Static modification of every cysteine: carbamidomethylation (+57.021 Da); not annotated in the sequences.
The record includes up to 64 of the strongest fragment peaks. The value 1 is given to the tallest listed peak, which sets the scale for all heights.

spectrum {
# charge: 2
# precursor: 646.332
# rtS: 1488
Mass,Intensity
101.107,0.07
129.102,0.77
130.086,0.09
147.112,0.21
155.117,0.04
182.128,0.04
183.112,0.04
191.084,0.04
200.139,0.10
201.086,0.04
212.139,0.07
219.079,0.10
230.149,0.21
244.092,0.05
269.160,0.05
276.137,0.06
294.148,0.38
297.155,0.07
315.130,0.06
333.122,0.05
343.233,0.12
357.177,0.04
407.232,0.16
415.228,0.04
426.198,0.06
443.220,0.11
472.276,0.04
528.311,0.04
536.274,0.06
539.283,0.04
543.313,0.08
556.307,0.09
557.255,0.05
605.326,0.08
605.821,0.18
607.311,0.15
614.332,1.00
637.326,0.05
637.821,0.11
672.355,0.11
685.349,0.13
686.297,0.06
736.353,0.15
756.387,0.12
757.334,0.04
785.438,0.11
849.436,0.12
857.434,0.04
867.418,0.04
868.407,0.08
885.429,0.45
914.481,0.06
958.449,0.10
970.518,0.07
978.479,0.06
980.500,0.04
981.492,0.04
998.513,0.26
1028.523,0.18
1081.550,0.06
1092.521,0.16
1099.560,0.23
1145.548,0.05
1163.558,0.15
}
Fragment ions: 101.107 a1, 129.102 y1-H2O, 130.086 y1-NH3, 147.112 y1, 182.128 b2-H2O, 183.112 b2-NH3, 200.139 b2, 201.086 internal-EA, 230.149 y2-CH4SO, 244.092 internal-NE, 276.137 y2-H2O, 294.148 y2, 297.155 b3-NH3, 315.130 internal-ANE, 343.233 y3-CH4SO, 357.177 internal-NEL, 407.232 y3, 415.228 a4, 426.198 b4-NH3, 443.220 b4, 472.276 y4-CH4SO, 528.311 a5, 536.274 y4, 539.283 b5-NH3, 543.313 y5-CH4SO, 556.307 b5, 607.311 y5, 614.332 parent-CH4SO++, 637.326 parent-H2O++, 637.821 parent-NH3++, 672.355 y6-CH4SO, 685.349 b6, 736.353 y6, 756.387 b7, 785.438 y7-CH4SO, 849.436 y7, 857.434 a8, 867.418 b8-H2O, 868.407 b8-NH3, 885.429 b8, 914.481 y8-CH4SO, 970.518 a9, 978.479 y8, 980.500 b9-H2O, 981.492 b9-NH3, 998.513 b9, 1028.523 y9-CH4SO, 1081.550 b10-CH4SO, 1092.521 y9, 1099.560 y10-CH4SO, 1145.548 b10, 1163.558 y10
Sequence: KANELEAEIM[+15.9949]K
How sure: 99%
Cleavages seen: 10 of 10; Measured neutral mass: 1290.649 Da; Order not shown by the fragments: none

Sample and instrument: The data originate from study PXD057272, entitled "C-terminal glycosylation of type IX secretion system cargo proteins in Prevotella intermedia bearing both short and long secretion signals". Derived from Prevotella intermedia ATCC 25611 = DSM 20706. The sample: strain: ATCC 25611; medium: brain-heart infusion and tryptic soy broth with hemin, vitamin K and cysteine; time: 24 h growth. For digestion, trypsin was used. Recorded on Orbitrap Fusion Lumos.